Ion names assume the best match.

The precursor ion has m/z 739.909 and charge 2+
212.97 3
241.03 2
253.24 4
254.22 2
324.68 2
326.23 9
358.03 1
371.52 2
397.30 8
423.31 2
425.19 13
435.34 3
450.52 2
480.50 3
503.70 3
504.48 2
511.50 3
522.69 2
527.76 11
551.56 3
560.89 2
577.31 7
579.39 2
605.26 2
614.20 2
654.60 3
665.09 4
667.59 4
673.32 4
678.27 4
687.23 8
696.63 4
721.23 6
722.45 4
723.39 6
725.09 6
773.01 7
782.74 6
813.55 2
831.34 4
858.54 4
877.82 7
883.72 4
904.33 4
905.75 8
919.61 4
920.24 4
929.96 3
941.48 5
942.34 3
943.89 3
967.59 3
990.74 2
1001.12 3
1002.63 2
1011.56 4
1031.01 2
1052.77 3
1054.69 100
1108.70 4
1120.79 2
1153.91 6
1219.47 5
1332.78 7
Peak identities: 212.97 b2, 326.23 b3, 397.30 a4, 425.19 b4, 527.76 y10²⁺ or y5, 858.54 y8, 1054.69 y10, 1153.91 y11, 1332.78 b13
Possible peptides:
- [+26.0157]-EGLVPVSEDPVAIK, probability 90%
Modifications: an acetaldehyde adduct on the N-terminus; Calculated monoisotopic mass: 1477.8028 Da; Bonds covered: 5 of 13; Taxon: Homo sapiens; Precursor neutral mass: 1477.803 Da; Stretches of unproven order: E1-G2, P5-V6, S7-I13

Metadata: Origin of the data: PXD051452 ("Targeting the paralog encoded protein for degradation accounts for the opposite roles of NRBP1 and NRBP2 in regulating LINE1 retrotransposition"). Organism(s): Homo sapiens. The sample: strain: MCF-7; material: cells; extract: immunoprecipitate, in-gel trypsin digest. Digestion: trypsin. Fragments were measured at unit resolution, so match them within 0.5 m/z.